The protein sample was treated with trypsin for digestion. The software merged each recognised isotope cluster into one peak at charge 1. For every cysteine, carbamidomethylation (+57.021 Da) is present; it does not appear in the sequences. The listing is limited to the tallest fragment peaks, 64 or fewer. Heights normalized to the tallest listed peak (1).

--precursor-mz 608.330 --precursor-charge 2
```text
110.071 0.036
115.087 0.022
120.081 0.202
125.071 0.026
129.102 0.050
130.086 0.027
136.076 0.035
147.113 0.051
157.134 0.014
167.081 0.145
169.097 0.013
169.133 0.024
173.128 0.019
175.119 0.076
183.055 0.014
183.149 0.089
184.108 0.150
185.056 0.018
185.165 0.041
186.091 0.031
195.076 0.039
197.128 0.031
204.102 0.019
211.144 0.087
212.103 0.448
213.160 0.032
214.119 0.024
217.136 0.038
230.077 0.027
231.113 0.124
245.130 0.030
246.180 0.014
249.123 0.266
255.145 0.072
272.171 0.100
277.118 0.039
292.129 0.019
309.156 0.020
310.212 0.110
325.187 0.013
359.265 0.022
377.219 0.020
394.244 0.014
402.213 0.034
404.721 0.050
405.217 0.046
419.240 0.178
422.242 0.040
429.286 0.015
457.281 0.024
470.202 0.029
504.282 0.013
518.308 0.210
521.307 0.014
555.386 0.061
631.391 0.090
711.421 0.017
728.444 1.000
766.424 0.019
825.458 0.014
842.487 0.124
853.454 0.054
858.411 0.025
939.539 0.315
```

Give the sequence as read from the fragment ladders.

A neutral mass of 1214.645 Da follows from the precursor at m/z 608.330 with charge 2+.

We read the y series from the C-terminus, starting from water plus a proton (19.018):
y1 175.119: +156.101 = R
y2 272.171: +97.052 = P
y3 419.240: +147.069 = F
y4 518.308: +99.068 = V
y5 631.391: +113.083 = L/I
y6 728.444: +97.053 = P
y7 842.487: +114.043 = N
y8 939.539: +97.052 = P
Interval from the last y ion to the full peptide (MH+): 276.11 = a gap that could be E + F

That gives <gap 276.11>PNPLVFPR; these steps do not settle the rest. Each L may be isoleucine.

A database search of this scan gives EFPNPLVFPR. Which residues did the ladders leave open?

- EF: calculated 276.111, observed 276.11
Whole peptide: calculated 1214.645 Da, measured 1214.645.

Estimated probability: 99%
Ion assignments: Imm-F = 120.081 | y1 = 175.119 | int(PL-CO) = 183.149 | int(PN-CO) = 184.108 | int(LV-CO) = 185.165 | int(PL) = 211.144 | int(PN) = 212.103 | int(LV) = 213.160 | int(FP) = 245.130 | a2 = 249.123 | y2-NH3 = 255.145 | y2 = 272.171 | b2 = 277.118 | int(PNP) = 309.156 | int(PLV) = 310.212 | int(NPL) = 325.187 | y3-NH3 = 402.213 | y3 = 419.240 | int(PNPL) = 422.242 | int(PLVF) = 457.281 | b4-H2O = 470.202 | y4 = 518.308 | int(PNPLV) = 521.307 | y5 = 631.391 | y6-NH3 = 711.421 | y6 = 728.444 | y7-NH3 = 825.458 | y7 = 842.487 | y8 = 939.539